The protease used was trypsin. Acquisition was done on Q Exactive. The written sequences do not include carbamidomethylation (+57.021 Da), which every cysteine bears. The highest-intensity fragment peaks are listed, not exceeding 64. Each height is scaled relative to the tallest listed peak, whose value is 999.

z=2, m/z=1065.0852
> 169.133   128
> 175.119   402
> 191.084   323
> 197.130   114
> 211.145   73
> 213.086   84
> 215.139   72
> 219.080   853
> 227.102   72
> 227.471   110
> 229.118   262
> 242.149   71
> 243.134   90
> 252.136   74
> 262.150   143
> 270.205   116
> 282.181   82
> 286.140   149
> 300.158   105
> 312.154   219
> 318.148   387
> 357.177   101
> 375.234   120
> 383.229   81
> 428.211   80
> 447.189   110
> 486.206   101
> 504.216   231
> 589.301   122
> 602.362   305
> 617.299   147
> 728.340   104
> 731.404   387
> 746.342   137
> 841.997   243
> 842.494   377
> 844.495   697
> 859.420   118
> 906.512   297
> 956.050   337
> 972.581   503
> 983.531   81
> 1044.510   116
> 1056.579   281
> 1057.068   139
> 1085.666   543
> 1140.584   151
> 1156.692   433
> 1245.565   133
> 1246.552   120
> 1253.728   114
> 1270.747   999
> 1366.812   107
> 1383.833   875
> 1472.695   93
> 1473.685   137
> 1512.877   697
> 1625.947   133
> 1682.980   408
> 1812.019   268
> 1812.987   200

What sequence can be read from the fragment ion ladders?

The uncharged mass of the precursor at m/z 1065.0852 (2+) is 2128.156 Da.

The y ions, taken from the C-terminus, build up from water plus a proton (19.018):
y1 175.119: +156.101 = R
y2 262.150: +87.031 = S
y3 375.234: +113.084 = L/I
y5 602.362: +227.128 = a mass that would fit A + R, or L/I + N, or Q + V
y6 731.404: +129.042 = E
y7 844.495: +113.091 = L/I
y8 972.581: +128.086 = K
y9 1085.666: +113.085 = L/I
y10 1156.692: +71.026 = A
y11 1270.747: +114.055 = N
y12 1383.833: +113.086 = L/I
y13 1512.877: +129.044 = E
y14 1625.947: +113.070 = L/I
y15 1682.980: +57.033 = G
y16 1812.019: +129.039 = E
Step from the last y ion to MH+: 317.14 = a gap, left open

Beginning at a proton (1.007), read the b ions from the N-terminus:
b2 219.080: +218.073 = a mass that would fit A + M(+15.99), or M + S
b3 318.148: +99.068 = V
b4 447.189: +129.041 = E
b5 504.216: +57.027 = G
b6 617.299: +113.083 = L/I
b7 746.342: +129.043 = E
b8 859.420: +113.078 = L/I
b10 1044.510: +185.090 = a mass that would fit A + N, or G + Q

Partial sequence: <gap 218.073>VEGLELNALKLE<gap 227.128>LSR. Any L could be I.

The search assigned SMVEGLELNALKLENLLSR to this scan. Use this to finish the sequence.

SM weighs 218.073, for the gap of 218.073.
NL weighs 227.127, for the gap of 227.128.
Total: 2128.156 Da calculated, 2128.156 Da from the precursor.

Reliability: high
Identified fragments:
175.12 → y1
191.08 → a2
215.14 → int. LE-CO
219.08 → b2
229.12 → int. VE
243.13 → int. LE
262.15 → y2
286.14 → int. VEG
300.16 → int. EGL
318.15 → b3
357.18 → int. ELN
375.23 → y3
428.21 → int. ELNA
447.19 → b4
486.21 → b5-H2O
504.22 → b5
589.30 → a6
602.36 → y5
617.30 → b6
731.40 → y6
746.34 → b7
842.00 → y15++
842.49 → y15++ isotope
844.50 → y7
859.42 → b8
906.51 → y16++
956.05 → y17++
972.58 → y8
1044.51 → b10
1056.58 → p-NH3++
1085.67 → y9
1156.69 → y10
1253.73 → y11-NH3
1270.75 → y11
1366.81 → y12-NH3
1383.83 → y12
1512.88 → y13
1625.95 → y14
1682.98 → y15
1812.02 → y16